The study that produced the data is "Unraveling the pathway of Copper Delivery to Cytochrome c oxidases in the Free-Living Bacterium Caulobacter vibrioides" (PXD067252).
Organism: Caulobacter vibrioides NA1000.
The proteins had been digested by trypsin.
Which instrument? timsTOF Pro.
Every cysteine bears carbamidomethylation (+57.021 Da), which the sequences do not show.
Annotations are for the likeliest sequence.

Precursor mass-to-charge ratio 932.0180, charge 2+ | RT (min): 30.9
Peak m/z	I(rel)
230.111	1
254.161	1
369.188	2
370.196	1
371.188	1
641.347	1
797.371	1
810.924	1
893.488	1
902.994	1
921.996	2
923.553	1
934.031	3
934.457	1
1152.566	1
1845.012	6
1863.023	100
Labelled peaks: 254.161 b2+; 369.188 b3+; 893.488 b9-H2O+; 1863.023 parent+
Match: RPDGTLVTAMRPIPNPK (0.60)
Precursor neutral mass: 1862.021 Da